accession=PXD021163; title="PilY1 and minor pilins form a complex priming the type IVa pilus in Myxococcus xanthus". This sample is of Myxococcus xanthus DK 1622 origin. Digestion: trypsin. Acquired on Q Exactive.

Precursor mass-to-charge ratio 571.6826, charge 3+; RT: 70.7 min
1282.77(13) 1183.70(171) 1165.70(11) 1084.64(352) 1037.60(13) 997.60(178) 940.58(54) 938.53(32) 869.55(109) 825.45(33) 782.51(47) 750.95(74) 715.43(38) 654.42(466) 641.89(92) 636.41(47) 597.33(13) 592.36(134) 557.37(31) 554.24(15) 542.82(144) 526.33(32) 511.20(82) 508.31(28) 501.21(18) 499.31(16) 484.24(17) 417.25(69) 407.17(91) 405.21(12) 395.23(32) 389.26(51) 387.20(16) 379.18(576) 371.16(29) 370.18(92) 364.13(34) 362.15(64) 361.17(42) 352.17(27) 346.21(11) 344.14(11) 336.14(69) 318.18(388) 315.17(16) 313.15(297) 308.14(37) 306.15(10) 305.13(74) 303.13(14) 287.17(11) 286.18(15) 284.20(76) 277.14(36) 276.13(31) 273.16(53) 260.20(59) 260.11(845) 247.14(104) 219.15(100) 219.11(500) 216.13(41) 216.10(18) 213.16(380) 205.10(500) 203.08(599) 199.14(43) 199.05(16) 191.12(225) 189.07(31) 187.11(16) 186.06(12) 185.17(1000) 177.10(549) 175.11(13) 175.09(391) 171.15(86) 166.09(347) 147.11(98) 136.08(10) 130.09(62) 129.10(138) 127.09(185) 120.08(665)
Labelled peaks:
y1 +K 147.11
y2 +L 260.20
y5 +PSL 557.37
y6 +P 654.42
y7 +K 782.51
y8 +S 869.55
y9 +A 940.58
y10 +G 997.60
y10^2+ 499.31
y11 +S 1084.64
y11^2+ 542.82
y12 +V 1183.70
y12^2+ 592.36
y13 +V 1282.77
y13^2+ 641.89
y14^2+ +F 715.43
y15^2+ +A 750.95
b2 +LV 213.16
b3 +A 284.20
y1-H2O 129.10
y1-NH3 130.09
y6-H2O 636.41
y12-H2O 1165.70
a2 185.17
internal-SGA 216.10
internal-VVS 286.18
internal-ASK 287.17
internal-SGAS 303.13
internal-VSGA 315.17
internal-VAF 318.18
internal-FVV 346.21
internal-PPSL 395.23
internal-VAFV 417.25
internal-PPSLL 508.31
imm. F 120.08
Likeliest peptide: LVAFVVSGASKPPSLLK (confidence 99%)
PTMs: none; Monoisotopic mass: 1712.0236 Da; Mass error: +1.4 ppm; Share of listed intensity explained: 44%; Bonds covered: 13 of 16; Protein match: Amino acid adenyltransferase (MXAN_4305, Q1D4E3); Position in protein: 444-460; Species: Myxococcus xanthus; Measured neutral mass: 1712.026 Da